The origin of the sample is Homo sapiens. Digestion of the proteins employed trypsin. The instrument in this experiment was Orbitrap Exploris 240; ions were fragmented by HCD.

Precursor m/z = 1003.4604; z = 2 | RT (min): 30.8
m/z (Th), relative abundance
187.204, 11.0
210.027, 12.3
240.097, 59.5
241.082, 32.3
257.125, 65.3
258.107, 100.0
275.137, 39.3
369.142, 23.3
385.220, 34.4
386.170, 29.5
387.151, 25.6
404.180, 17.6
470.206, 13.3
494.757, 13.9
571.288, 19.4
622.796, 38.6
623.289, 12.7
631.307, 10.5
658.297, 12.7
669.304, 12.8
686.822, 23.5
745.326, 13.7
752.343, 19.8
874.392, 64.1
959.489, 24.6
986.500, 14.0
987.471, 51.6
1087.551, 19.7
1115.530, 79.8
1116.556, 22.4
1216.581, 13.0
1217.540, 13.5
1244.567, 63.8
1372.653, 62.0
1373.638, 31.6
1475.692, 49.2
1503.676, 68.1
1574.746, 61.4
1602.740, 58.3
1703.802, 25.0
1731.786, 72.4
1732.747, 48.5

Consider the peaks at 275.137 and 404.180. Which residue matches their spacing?
Between the peaks lies a gap of 129.043, matching glutamate (E), for which the residue mass is 129.043.

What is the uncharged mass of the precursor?
Subtract 1.00728 from the m/z and multiply the result by 2: 2004.906 Da.

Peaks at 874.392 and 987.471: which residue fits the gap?
The gap equals 113.079 and corresponds to leucine or isoleucine (L/I), which has a residue mass of 113.084.

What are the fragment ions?
275.137 = y2, 404.180 = y3, 385.220 = b3, 571.288 = b5, 874.392 = b8, 987.471 = b9, 1115.530 = b10, 1244.567 = b11, 622.796 = b11^2+, 1372.653 = b12, 686.822 = b12^2+, 1503.676 = b13, 752.343 = b13^2+, 1602.740 = b14, 1731.786 = b15, 257.125 = y2-H2O, 258.107 = y2-NH3, 386.170 = y3-H2O, 387.151 = y3-NH3, 745.326 = y6-NH3, 1216.581 = a11, 1475.692 = a13, 1574.746 = a14, 1703.802 = a15

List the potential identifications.
RLDGESSELQEQMVEQQ (prob. 99%)

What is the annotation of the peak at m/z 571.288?
m/z 571.288: b5, the first 5 residues (RLDGE), charge 1+.

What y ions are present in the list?
y2 and y3.

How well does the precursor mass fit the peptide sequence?
Expected m/z 1003.4602; deviation +0.2 ppm.

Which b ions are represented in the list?
b3, b5, b8, b9, b10, b11, b12, b13, b14 and b15.